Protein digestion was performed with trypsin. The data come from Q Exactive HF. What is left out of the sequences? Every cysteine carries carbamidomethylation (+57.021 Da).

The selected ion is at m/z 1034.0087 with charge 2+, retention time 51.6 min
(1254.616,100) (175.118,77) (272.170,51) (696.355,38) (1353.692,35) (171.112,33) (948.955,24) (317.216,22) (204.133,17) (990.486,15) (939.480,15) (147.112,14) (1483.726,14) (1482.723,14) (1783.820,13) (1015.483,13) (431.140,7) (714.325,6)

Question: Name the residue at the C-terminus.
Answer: K = lysine.

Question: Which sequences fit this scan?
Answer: AVIDGEEVDSISGVSYEIGK
Confidence: 0.99

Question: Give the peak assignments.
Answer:
y12 1254.616
y6 696.355
y13 1353.692
b2 171.112
y18^2 948.955
y3 317.216
y2 204.133
y9 939.480
y1 147.112
y14+i 1483.726
y14 1482.723
y17 1783.820
internal-DGEE 431.140
b7 714.325

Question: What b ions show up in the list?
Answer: b2 and b7.